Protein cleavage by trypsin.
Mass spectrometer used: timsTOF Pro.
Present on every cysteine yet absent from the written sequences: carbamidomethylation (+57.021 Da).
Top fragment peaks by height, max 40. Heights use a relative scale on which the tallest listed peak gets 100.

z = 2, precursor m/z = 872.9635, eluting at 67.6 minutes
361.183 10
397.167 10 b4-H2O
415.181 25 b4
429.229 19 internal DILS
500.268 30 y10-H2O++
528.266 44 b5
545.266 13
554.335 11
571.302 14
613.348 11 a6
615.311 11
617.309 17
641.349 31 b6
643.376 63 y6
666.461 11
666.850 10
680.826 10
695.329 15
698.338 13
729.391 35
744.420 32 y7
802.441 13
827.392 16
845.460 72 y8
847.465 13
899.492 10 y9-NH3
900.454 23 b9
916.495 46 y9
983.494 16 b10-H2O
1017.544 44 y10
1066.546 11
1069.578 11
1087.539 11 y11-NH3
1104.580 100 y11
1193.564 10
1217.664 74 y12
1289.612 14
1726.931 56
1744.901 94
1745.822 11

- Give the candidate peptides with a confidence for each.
  1) AIDDILSTATTPSQIAK (99%)

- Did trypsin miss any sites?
  There are none.

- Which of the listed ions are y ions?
  y6, y7, y8, y9, y10, y11 and y12.

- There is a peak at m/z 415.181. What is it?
  The identity of the m/z 415.181 peak is b4: the first 4 residues (AIDD), charge 1+.

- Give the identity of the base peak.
  The peak at m/z 1104.580 is y11: the last 11 residues (STATTPSQIAK), charge 1+.